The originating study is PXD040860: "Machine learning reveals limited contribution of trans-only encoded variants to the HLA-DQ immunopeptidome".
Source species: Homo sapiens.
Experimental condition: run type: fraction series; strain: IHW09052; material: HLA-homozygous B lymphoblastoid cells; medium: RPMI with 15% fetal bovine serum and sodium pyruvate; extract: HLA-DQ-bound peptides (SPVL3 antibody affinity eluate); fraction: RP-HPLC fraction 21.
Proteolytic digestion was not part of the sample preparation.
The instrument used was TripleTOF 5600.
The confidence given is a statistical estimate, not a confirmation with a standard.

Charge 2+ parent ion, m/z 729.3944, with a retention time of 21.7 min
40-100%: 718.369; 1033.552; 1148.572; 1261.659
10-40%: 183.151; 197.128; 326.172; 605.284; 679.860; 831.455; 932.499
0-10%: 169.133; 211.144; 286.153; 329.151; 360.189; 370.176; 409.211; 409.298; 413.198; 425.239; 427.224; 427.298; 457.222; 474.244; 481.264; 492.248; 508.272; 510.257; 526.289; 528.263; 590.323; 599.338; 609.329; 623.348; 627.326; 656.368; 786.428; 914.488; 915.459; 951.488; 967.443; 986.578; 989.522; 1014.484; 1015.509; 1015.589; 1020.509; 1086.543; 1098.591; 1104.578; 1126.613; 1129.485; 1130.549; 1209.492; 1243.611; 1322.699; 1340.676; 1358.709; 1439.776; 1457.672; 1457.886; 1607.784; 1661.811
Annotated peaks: 474.244 -> y4 | 605.284 -> y5 | 718.369 -> y6 | 831.455 -> y7 | 932.499 -> y8 | 1033.552 -> y9 | 1148.572 -> y10 | 1261.659 -> y11 | 1358.709 -> y12 | 679.860 -> y12²⁺ | 197.128 -> b2 | 425.239 -> b4 | 526.289 -> b5 | 1098.591 -> b10 | 656.368 -> b12²⁺ | 286.153 -> y2-NH3 | 457.222 -> y4-NH3 | 914.488 -> y8-H2O | 1130.549 -> y10-H2O | 508.272 -> b5-H2O | 609.329 -> b6-H2O | 169.133 -> a2 | 183.151 -> internal-PI-CO | 211.144 -> internal-PI | 326.172 -> internal-PID
Assignment: VPIDTTIIMNGRQ (prob. 99%)
Chemical formula: C62H108N18O20S
Precursor mass error: +2.4 ppm
Matched intensity: 82%
Cleavages seen: 11 of 12
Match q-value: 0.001
Protein match: Disintegrin and metalloproteinase domain-containing protein 19 (ADAM19, Q9H013)
Protein positions: 590-602
Measured neutral mass: 1456.774 Da
Stretches of unproven order: G11-R12